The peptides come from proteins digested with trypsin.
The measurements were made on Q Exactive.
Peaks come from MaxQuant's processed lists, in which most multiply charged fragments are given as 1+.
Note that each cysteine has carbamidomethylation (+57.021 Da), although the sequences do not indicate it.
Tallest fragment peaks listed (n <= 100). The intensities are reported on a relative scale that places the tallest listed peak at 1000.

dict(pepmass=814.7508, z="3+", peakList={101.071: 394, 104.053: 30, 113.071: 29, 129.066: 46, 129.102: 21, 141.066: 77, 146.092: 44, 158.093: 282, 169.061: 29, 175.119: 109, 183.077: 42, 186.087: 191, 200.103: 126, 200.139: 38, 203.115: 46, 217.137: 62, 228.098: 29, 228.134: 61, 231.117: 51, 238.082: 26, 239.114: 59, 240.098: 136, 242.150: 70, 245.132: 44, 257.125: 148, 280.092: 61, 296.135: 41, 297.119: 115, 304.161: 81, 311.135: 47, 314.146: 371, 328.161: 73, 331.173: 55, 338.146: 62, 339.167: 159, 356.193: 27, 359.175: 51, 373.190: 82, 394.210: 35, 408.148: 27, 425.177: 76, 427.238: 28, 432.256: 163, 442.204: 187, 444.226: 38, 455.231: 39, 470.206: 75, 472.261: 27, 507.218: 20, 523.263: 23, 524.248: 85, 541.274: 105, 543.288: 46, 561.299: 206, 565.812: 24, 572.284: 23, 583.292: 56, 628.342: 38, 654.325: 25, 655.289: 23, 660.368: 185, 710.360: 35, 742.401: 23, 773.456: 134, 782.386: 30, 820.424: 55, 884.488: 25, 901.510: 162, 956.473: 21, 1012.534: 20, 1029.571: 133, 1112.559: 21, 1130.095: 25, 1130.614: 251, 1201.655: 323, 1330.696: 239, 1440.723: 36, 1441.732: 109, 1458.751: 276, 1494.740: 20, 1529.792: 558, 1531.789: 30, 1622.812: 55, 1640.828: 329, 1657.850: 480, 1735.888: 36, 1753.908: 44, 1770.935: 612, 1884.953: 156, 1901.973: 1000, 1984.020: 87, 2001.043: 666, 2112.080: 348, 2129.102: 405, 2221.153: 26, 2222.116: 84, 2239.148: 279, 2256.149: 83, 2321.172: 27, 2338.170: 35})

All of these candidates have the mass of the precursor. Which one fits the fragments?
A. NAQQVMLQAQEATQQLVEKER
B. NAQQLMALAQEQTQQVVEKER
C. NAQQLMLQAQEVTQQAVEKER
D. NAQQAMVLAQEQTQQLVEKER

Candidate A: NAQQVMLQAQEATQQLVEKER. Ion types: b and y; matched: 24 for A, 10 for B, 10 for C and 15 for D.

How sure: confident, 99%
What each peak is:
| m/z | ion |
|---|---|
| 101.07 | immonium Q |
| 104.05 | immonium M |
| 158.09 | a2 |
| 169.06 | b2-NH3 |
| 175.12 | y1 |
| 186.09 | b2 |
| 200.10 | AQ internal |
| 200.14 | QV-CO internal |
| 217.14 | ML-CO internal |
| 228.13 | QV internal |
| 231.12 | VM internal |
| 242.15 | LQ internal |
| 245.13 | ML internal |
| 257.13 | QQ internal |
| 296.14 | b3-H2O |
| 297.12 | b3-NH3 |
| 304.16 | y2 |
| 314.15 | b3 |
| 328.16 | AQQ internal |
| 356.19 | QQV internal |
| 359.18 | QVM internal |
| 373.19 | MLQ internal |
| 425.18 | b4-NH3 |
| 432.26 | y3 |
| 442.20 | b4 |
| 444.23 | MLQA internal |
| 472.26 | QVML internal |
| 523.26 | b5-H2O |
| 524.25 | b5-NH3 |
| 541.27 | b5 |
| 543.29 | y4-H2O |
| 561.30 | y4 |
| 565.81 | y9 2+ |
| 655.29 | b6-NH3 |
| 660.37 | y5 |
| 773.46 | y6 |
| 820.42 | y14-H2O 2+ |
| 884.49 | y7-NH3 |
| 901.51 | y7 |
| 1012.53 | y8-NH3 |
| 1029.57 | y8 |
| 1112.56 | b10 |
| 1130.61 | y9 |
| 1201.66 | y10 |
| 1330.70 | y11 |
| 1441.73 | y12-NH3 |
| 1458.75 | y12 |
| 1529.79 | y13 |
| 1640.83 | y14-NH3 |
| 1657.85 | y14 |
| 1753.91 | y15-NH3 |
| 1770.94 | y15 |
| 1884.95 | y16-NH3 |
| 1901.97 | y16 |
| 1984.02 | y17-NH3 |
| 2001.04 | y17 |
| 2112.08 | y18-NH3 |
| 2129.10 | y18 |
| 2239.15 | y19-H2O |